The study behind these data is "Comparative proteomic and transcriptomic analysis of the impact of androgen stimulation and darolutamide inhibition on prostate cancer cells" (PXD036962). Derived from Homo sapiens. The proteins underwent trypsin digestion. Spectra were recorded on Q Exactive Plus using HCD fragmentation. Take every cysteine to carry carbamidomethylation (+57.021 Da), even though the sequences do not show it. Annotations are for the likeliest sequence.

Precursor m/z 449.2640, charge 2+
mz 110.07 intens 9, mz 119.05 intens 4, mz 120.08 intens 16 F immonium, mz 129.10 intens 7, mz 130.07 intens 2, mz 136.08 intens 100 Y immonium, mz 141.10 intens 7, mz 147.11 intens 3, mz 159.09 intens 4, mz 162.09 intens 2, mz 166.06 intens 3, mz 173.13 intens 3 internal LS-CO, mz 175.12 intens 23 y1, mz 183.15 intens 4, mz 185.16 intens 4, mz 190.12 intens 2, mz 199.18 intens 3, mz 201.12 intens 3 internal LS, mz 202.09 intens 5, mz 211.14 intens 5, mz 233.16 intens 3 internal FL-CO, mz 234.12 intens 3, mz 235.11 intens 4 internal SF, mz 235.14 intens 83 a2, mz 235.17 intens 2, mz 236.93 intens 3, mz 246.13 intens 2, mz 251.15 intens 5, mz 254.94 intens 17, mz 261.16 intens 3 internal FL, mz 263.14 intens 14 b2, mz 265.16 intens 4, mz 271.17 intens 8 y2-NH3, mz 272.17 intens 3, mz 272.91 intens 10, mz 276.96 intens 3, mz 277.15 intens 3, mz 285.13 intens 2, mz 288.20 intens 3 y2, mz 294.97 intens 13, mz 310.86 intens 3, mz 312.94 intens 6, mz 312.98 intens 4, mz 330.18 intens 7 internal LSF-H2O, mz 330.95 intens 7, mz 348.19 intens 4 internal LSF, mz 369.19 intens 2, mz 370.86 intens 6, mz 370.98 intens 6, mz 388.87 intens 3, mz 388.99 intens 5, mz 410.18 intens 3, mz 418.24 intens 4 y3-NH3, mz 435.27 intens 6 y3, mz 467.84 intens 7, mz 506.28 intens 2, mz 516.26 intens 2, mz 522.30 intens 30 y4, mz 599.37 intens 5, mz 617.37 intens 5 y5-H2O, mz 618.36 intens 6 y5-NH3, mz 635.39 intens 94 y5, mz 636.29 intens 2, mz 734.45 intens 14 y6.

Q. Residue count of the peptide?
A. Peptide length = 7 residues.

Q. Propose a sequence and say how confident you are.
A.
1. YVLSFLR: secure

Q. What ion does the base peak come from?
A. That peak, m/z 136.08, is Y immonium: the immonium ion of tyrosine.

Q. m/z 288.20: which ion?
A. The ion y2 accounts for m/z 288.20: the last 2 residues (LR), charge 1+.